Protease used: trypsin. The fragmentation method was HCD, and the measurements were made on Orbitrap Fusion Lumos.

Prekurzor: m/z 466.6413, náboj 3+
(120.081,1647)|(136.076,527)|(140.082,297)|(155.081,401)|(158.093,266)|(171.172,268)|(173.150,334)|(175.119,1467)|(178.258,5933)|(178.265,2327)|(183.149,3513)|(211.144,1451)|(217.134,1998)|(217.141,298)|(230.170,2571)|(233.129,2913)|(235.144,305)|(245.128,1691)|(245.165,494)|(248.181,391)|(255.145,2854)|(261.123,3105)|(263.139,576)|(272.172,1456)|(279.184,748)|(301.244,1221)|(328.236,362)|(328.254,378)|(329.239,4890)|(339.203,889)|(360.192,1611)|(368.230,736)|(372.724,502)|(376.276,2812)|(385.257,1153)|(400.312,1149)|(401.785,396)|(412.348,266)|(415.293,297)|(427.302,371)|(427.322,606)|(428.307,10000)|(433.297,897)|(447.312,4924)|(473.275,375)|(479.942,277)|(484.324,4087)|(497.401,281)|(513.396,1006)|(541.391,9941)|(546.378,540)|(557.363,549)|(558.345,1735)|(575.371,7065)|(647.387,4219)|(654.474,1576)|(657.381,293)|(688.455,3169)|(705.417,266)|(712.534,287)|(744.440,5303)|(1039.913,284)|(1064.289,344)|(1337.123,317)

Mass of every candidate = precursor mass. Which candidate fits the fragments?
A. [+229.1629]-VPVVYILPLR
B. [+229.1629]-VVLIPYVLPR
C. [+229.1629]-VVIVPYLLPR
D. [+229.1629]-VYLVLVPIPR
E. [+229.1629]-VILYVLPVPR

Choice B, [+229.1629]-VVLIPYVLPR.

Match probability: 99%
Peak assignments: 175.119 y(1), 272.172 y(2), 385.257 y(3), 484.324 y(4), 647.387 y(5), 744.440 y(6), 372.724 y(6)^2, 329.239 b(1), 428.307 b(2), 541.391 b(3), 654.474 b(4), 158.093 y(1)-NH3, 255.145 y(2)-NH3, 368.230 y(3)-NH3, 301.244 a(1), 400.312 a(2), 513.396 a(3), 183.149 internal IP-CO, 211.144 internal IP, 233.129 internal PY-CO, 235.144 internal YV-CO, 261.123 internal PY, 263.139 internal YV, 360.192 internal PYV, 473.275 internal IPYV, 136.076 imm. Y, 230.170 whole tag